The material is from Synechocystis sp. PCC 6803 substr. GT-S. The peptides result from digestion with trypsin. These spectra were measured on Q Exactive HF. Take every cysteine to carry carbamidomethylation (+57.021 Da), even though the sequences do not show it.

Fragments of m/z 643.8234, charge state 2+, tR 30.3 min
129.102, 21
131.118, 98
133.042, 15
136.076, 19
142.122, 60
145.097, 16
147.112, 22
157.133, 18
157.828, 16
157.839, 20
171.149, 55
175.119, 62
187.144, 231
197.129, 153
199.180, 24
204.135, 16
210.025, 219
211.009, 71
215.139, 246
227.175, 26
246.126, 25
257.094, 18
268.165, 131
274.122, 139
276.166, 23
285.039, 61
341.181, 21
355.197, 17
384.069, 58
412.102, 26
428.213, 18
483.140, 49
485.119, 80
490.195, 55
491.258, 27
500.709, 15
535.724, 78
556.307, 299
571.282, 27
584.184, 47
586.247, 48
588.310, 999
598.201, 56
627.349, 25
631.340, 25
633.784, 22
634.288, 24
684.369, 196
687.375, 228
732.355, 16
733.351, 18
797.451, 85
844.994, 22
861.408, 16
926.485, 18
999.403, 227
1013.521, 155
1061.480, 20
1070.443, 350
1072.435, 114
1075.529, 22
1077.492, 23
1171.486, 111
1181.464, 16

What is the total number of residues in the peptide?
12 residues in total.

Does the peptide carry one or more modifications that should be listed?
Nope.

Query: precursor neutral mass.
By the relation M = (m/z − 1.00728) × 2, M is 1285.632 Da.

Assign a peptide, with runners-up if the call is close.
LCSEIGAPPSQK
Match confidence: high
Could also be: -

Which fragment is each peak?
147.112 is y1 | 556.307 is y5 | 627.349 is y6 | 684.369 is y7 | 797.451 is y8 | 926.485 is y9 | 1013.521 is y10 | 274.122 is b2 | 490.195 is b4 | 129.102 is y1-H2O | 246.126 is a2 | 133.042 is imm C(cam)